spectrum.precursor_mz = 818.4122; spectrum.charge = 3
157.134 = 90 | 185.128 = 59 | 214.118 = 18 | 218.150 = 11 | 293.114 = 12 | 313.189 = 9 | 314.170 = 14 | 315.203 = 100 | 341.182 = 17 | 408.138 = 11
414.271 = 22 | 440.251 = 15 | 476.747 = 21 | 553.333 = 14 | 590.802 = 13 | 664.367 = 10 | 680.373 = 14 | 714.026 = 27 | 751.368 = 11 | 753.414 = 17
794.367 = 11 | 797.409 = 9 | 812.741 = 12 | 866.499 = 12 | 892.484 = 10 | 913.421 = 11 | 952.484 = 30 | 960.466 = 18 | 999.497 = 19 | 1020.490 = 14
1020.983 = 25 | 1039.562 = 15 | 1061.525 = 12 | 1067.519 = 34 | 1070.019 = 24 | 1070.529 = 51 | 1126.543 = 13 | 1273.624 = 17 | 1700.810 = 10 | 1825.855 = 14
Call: AIEPDKVIYEDLN[Deamidated]GNTHEVPAK
Certainty: 0.99
Could also be: none close
Modifications: deamidation on N13
Precursor mass error: +1.1 ppm
Share of listed intensity explained: 84%
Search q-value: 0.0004
Protein match: Sulfide-quinone reductase (sqr, O67931)
Organism: Aquifex aeolicus
Observed mass: 2452.215 Da
Assigned peaks: 218.150 -> y2; 315.203 -> y3; 414.271 -> y4; 680.373 -> y6; 952.484 -> y9; 476.747 -> y9 2+; 1067.519 -> y10; 590.802 -> y11 2+; 794.367 -> y14 2+; 1700.810 -> y15; 1070.529 -> y19 2+; 714.026 -> y19 3+; 185.128 -> b2; 314.170 -> b3; 753.414 -> b7; 866.499 -> b8; 1273.624 -> b11; 751.368 -> b13 2+; 1020.490 -> b18 2+; 1070.019 -> b19 2+; 1061.525 -> y19-H2O 2+; 1126.543 -> y20-NH3 2+; 157.134 -> a2; 812.741 -> precursor-NH3 3+; 293.114 -> YE internal; 341.182 -> PDK internal; 408.138 -> YED internal; 440.251 -> PDKV internal; 553.333 -> PDKVI internal; 1020.983 -> b18 2+ isotope

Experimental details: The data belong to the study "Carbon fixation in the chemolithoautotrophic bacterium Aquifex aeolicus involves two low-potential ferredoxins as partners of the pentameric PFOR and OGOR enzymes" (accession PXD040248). Sample: Aquifex aeolicus. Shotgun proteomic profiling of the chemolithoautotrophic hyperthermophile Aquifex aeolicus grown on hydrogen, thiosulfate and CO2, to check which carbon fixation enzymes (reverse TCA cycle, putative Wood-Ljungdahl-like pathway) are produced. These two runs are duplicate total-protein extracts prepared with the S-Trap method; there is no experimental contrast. Protease: trypsin. MS2 spectra: HCD, acquired on Q Exactive.